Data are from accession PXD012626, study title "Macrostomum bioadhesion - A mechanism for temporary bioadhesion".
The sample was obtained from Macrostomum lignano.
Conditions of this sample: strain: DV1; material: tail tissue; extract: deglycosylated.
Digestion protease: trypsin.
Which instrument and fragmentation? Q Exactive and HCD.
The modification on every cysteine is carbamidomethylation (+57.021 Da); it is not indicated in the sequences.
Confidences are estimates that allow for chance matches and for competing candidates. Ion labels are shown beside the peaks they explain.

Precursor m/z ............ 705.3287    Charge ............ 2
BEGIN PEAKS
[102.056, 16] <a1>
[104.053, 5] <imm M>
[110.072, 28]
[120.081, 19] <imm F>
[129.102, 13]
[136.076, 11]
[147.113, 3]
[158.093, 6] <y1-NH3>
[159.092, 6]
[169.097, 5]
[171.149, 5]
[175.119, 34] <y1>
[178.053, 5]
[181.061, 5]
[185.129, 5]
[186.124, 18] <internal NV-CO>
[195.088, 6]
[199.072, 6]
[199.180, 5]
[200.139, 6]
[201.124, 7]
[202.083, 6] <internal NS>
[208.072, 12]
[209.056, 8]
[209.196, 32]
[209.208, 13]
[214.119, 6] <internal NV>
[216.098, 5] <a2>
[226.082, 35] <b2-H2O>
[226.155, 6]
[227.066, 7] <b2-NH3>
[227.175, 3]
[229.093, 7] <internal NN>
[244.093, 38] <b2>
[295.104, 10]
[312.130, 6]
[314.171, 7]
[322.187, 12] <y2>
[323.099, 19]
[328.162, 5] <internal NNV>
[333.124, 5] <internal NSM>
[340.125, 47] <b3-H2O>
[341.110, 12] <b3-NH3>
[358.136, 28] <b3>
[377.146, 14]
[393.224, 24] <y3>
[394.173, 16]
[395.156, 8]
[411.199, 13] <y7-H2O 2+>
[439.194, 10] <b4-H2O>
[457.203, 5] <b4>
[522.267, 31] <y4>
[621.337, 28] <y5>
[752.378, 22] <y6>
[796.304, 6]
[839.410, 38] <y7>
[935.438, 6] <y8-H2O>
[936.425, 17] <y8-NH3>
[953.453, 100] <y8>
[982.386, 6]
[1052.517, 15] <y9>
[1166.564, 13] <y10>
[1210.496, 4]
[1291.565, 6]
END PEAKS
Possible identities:
* ENNVNSMVEAFR - 99%
Formula: C58H92N18O21S; Calculated mass: 1408.6405 Da; Bond coverage: 10 of 11; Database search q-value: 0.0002; Measured neutral mass: 1408.643 Da; Order not fixed by the main ion series: E1-N2